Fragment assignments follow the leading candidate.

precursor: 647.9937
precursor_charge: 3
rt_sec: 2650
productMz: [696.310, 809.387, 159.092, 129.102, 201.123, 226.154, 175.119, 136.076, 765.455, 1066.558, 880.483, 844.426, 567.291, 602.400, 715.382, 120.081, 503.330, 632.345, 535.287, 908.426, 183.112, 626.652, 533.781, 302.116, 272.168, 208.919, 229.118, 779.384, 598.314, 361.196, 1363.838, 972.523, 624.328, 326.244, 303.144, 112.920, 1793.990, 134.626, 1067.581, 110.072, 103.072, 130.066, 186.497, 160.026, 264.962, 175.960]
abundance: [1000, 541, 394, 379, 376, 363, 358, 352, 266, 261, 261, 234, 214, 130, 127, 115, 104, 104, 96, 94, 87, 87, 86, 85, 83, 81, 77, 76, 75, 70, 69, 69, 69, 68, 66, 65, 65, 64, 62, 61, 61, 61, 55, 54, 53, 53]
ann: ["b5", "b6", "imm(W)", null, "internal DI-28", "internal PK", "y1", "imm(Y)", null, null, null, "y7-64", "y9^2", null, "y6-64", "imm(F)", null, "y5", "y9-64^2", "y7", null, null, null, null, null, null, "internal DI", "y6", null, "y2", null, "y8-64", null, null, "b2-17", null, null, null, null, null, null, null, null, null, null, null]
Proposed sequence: YRNFDIPKEM(+15.99)TGIWR - 99%
Explained intensity: 62% | Protein match: Chloride intracellular channel protein 4 (CLIC4, Q9Y696) | Protein's organism: Homo sapiens

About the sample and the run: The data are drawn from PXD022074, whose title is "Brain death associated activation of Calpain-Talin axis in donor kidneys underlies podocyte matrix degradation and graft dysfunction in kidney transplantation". Organism of origin: Homo sapiens. Recorded for this sample: run type: fraction series; material: kidney cortex biopsy, pooled; fraction: gel slice 18. The protease used was trypsin. Mass spectrometer used: Q Exactive HF.